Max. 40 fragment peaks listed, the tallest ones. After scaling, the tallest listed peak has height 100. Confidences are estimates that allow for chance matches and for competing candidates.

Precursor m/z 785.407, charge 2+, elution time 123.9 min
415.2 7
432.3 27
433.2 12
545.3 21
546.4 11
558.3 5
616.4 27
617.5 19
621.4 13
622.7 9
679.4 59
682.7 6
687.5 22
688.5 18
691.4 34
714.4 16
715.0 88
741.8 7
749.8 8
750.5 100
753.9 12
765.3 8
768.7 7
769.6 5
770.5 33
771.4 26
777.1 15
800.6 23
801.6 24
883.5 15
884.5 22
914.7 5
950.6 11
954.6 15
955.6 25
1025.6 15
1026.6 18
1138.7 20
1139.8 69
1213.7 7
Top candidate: [Acetyl]-M[Oxidation]QNPQILAALQER
Assignment confidence: firm
Close rivals: nothing close
Formula: C66H112N20O22S
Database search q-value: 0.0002
Protein match: Nucleosome assembly protein 1-like 1 (NAP1L1, P55209)
Position in protein: 43-55
Organism: Homo sapiens
Precursor neutral mass: 1568.799 Da
Order not fixed by the main ion series: M1-N3, P4-I6, L10-R13
Annotated peaks:
mz,ion
415.2,b3-NH3
432.3,b3 or y3
545.3,y4
616.4,y5
687.5,y6
770.5,b6
800.6,y7
883.5,b7
954.6,b8
1025.6,b9
1138.7,y10

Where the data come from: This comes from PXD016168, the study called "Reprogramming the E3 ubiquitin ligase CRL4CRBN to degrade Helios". Organism of origin: Homo sapiens. The protease used was trypsin. Which instrument and fragmentation? Orbitrap Fusion Lumos and CID. The fragment scans are low resolution (about ±0.5 m/z).